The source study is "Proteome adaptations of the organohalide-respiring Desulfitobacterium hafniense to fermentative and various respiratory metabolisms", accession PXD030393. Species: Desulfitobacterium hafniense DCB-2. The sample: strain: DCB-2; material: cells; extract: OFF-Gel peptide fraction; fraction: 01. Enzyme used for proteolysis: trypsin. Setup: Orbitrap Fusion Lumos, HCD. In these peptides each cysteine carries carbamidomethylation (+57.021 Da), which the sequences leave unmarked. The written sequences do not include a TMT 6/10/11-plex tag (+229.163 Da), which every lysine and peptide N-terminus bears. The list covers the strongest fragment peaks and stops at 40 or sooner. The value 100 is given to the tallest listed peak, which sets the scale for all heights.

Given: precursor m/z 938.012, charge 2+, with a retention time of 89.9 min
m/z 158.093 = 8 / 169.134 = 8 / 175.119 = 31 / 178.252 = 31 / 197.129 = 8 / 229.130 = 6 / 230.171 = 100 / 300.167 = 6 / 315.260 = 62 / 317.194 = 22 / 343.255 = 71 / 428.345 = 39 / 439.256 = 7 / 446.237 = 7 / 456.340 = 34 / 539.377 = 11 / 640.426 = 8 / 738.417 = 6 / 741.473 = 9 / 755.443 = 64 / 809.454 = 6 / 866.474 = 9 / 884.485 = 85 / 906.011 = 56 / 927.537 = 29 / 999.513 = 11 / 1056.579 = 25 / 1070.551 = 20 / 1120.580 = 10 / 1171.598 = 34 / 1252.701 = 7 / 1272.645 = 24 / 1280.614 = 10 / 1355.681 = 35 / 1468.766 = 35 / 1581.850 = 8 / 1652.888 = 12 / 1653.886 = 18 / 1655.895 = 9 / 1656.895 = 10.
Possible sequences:
1) IIM(ox)TTADEPVLEAAR	very strong, 99%
Calculated mass: 1874.0022 Da
Intensity explained: 89%
Taxon: Desulfitobacterium hafniense
Termini: one end was not made by the enzyme
Stretches of unproven order: P9-L11
Annotated peaks: 158.093 = y1-NH3, 169.134 = int. PV-CO, 175.119 = y1, 197.129 = int. PV, 229.130 = y2-NH3, 230.171 = tag ion, 300.167 = y3-NH3, 315.260 = a1, 317.194 = y3, 343.255 = b1, 428.345 = a2, 439.256 = int. EPVL, 446.237 = y4, 456.340 = b2, 539.377 = b3-CH4SO, 640.426 = b4-CH4SO, 738.417 = y7-NH3, 741.473 = b5-CH4SO, 755.443 = y7, 866.474 = y8-H2O, 884.485 = y8, 906.011 = precursor-CH4SO²⁺, 927.537 = b7-CH4SO, 999.513 = y9, 1056.579 = b8-CH4SO, 1070.551 = y10, 1120.580 = b8, 1171.598 = y11, 1252.701 = b10-CH4SO, 1272.645 = y12, 1355.681 = y13-CH4SO, 1468.766 = y14-CH4SO